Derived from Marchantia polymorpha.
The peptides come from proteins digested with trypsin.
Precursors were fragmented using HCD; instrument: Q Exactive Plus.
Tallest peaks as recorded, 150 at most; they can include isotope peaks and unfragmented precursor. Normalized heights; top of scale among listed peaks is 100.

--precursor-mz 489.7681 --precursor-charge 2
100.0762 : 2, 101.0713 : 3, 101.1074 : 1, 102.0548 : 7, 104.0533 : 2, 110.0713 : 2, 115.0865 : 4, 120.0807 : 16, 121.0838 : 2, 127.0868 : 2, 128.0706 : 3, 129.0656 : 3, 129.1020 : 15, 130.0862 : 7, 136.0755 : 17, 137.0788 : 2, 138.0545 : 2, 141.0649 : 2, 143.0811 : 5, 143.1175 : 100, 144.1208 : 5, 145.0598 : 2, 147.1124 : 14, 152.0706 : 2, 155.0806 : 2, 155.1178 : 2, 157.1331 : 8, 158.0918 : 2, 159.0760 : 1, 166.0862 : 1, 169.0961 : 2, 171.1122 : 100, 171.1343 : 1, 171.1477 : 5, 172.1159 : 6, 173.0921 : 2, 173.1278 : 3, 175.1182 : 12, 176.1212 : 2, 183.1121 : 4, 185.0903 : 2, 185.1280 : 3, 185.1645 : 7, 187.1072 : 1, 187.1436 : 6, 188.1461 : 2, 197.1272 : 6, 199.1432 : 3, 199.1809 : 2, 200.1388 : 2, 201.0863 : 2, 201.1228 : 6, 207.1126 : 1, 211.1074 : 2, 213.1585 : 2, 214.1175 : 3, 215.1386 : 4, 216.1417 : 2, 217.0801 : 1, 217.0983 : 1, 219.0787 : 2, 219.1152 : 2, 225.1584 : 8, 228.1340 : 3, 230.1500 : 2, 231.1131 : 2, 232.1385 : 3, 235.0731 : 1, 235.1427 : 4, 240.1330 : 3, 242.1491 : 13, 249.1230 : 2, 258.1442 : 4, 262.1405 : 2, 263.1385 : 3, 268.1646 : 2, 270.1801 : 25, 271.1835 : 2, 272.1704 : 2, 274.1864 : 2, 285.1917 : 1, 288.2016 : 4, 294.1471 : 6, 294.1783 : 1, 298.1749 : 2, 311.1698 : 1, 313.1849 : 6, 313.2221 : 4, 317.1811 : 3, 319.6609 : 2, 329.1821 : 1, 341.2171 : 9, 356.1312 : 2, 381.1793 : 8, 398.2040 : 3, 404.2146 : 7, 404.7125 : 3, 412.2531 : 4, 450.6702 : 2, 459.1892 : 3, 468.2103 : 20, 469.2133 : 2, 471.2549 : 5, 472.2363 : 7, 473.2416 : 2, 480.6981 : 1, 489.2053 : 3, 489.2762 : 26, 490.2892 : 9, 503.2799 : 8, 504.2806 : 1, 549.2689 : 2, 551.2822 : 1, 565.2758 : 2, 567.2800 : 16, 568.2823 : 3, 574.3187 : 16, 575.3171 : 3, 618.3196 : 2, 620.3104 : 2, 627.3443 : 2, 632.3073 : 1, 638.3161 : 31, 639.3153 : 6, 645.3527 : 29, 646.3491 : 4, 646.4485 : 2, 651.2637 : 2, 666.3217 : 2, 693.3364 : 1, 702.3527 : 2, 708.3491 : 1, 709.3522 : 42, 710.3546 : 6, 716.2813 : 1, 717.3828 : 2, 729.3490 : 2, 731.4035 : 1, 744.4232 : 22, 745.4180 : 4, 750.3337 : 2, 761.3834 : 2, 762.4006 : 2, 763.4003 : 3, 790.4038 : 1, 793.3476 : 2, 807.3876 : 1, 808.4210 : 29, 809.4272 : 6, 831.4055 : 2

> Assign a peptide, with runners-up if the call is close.
1) AVVAAVSSM(ox)K: almost certain

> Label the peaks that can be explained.
101.1074 Imm-K | 104.0533 Imm-M | 115.0865 int. AA-CO | 129.1020 y(1)-H2O+ | 130.0862 y(1)-NH3+ | 143.0811 int. AA | 143.1175 a(2)+ | 144.1208 a(2)+ isotope | 147.1124 y(1)+ | 169.0961 int. VS-H2O | 171.1122 b(2)+ | 171.1477 int. VV-CO | 172.1159 b(2)+ isotope | 187.1072 int. VS | 199.1432 int. VV | 230.1500 y(2)-CH4SO+ | 235.0731 int. SM(ox) | 240.1330 int. AVS-H2O | 242.1491 int. VAA | 258.1442 int. AVS | 270.1801 b(3)+ | 271.1835 b(3)+ isotope | 294.1471 y(2)+ | 313.2221 a(4)+ | 317.1811 y(3)-CH4SO+ | 319.6609 y(6)++ | 329.1821 int. AAVS | 341.2171 b(4)+ | 381.1793 y(3)+ | 404.2146 y(4)-CH4SO+ | 412.2531 b(5)+ | 468.2103 y(4)+ | 469.2133 y(4)+ isotope | 503.2799 y(5)-CH4SO+ | 504.2806 y(5)-CH4SO+ isotope | 549.2689 y(5)-H2O+ | 567.2800 y(5)+ | 568.2823 y(5)+ isotope | 574.3187 y(6)-CH4SO+ | 575.3171 y(6)-CH4SO+ isotope | 620.3104 y(6)-H2O+ | 638.3161 y(6)+ | 639.3153 y(6)+ isotope | 645.3527 y(7)-CH4SO+ | 709.3522 y(7)+ | 710.3546 y(7)+ isotope | 744.4232 y(8)-CH4SO+ | 790.4038 y(8)-H2O+ | 808.4210 y(8)+ | 809.4272 y(8)+ isotope

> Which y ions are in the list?
y1, y2, y3, y4, y5, y6, y7 and y8.

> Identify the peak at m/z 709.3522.
That peak, m/z 709.3522, is y(7)+: the last 7 residues (AAVSSMK), charge 1+.